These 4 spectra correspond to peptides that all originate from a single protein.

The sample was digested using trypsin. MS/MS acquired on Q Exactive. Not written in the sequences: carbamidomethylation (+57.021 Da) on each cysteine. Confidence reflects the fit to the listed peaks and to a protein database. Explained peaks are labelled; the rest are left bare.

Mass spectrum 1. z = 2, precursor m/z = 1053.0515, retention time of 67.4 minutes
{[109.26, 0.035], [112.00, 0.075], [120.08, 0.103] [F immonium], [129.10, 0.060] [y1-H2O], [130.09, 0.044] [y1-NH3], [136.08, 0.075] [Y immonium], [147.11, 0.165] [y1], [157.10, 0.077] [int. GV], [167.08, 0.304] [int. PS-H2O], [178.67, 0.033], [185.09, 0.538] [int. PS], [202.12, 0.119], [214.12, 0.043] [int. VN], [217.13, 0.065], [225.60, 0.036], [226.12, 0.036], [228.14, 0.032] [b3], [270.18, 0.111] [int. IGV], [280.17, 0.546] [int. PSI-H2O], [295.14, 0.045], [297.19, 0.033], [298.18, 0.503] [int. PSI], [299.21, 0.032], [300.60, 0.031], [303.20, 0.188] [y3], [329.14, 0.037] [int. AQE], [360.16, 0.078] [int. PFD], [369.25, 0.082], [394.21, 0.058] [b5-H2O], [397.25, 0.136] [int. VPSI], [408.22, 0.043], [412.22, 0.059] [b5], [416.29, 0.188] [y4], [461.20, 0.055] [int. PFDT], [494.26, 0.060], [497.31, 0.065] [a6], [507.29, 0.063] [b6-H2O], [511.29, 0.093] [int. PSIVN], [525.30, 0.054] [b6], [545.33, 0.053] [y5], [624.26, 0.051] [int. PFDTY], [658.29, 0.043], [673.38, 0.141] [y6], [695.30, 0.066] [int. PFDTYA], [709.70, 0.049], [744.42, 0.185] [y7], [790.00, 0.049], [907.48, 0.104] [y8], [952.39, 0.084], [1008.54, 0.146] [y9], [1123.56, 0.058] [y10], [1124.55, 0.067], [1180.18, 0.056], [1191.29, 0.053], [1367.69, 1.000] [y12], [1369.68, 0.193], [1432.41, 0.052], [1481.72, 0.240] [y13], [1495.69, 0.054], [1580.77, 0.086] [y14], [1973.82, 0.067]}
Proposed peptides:
1. AGVPSIVNPFDTYAQEIGVK	0.99

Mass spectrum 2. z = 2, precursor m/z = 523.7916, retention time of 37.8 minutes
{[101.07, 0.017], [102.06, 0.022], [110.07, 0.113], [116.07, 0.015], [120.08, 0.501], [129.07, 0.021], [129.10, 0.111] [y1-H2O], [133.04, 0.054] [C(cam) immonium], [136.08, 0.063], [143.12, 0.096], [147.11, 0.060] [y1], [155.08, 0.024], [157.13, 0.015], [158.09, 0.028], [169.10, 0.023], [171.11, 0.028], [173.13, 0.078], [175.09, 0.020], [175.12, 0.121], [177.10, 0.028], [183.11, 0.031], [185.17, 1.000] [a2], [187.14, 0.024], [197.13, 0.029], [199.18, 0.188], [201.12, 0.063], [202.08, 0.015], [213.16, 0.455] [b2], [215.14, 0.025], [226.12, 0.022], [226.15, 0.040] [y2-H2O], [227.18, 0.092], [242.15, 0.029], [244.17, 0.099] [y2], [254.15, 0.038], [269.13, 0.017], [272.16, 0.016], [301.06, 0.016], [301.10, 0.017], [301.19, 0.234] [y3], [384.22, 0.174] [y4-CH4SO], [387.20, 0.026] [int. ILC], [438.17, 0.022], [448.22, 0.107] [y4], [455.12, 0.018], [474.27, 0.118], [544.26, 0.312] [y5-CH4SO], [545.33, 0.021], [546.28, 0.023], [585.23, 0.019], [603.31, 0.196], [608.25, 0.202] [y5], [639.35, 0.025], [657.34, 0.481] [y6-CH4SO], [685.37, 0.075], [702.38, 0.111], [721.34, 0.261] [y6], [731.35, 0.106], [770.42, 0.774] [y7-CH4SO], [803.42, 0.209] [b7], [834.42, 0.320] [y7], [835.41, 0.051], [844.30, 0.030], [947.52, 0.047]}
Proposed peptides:
1. VIILCM[+15.9949]GPK	0.99

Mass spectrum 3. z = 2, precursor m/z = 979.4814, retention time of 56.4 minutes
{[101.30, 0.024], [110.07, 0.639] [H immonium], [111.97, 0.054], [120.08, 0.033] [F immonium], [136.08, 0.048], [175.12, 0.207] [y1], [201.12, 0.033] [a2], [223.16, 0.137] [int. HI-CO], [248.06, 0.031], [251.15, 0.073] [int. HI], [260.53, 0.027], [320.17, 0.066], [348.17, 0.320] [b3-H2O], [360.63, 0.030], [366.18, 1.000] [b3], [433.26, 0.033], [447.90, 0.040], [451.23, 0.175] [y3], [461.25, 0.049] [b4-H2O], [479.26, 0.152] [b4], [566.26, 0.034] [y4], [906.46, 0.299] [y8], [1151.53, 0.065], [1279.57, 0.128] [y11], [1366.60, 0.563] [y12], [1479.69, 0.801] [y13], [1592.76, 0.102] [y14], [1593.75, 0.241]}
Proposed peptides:
1. EVHILSEEDLGGLDFER	0.99

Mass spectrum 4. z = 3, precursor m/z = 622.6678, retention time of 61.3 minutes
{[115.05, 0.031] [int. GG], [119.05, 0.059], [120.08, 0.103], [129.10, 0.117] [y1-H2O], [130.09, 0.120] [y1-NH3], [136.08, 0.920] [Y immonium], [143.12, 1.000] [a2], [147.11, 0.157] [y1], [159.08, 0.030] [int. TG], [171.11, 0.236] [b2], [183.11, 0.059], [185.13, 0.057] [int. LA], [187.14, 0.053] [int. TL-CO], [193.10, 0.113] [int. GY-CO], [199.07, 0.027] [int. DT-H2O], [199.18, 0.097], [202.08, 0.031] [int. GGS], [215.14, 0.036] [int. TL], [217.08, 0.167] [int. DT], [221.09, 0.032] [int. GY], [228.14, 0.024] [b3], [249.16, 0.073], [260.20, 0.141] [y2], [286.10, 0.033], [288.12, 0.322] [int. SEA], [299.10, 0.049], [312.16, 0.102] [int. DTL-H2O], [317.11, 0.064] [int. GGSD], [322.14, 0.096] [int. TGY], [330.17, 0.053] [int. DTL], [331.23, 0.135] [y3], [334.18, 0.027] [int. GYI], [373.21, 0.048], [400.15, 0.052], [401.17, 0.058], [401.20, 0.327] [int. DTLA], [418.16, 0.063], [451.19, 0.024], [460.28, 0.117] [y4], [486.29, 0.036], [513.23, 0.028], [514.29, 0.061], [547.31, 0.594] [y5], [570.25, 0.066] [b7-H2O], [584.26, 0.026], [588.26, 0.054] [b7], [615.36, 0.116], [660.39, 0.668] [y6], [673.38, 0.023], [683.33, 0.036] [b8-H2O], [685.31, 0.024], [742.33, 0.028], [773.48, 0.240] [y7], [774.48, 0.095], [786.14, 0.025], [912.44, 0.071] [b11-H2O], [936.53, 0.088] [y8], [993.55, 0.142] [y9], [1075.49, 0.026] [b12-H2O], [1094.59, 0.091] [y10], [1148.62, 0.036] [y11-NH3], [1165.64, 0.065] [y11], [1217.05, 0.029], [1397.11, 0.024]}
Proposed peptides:
1. GLGGSDTLATGYIISEAIK	0.99

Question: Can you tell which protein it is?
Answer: Electron transfer flavoproteinalpha/beta-subunit (TPE_1252, S5ZMC3, Treponema pedis).

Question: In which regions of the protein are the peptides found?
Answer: AGVPSIVNPFDTYAQEIGVK (28-47), VIILCMGPK (56-64), GLGGSDTLATGYIISEAIK (88-106), EVHILSEEDLGGLDFER (204-220).

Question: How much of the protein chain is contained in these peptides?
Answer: The peptides cover 65 of the 267 residues, i.e. 24%.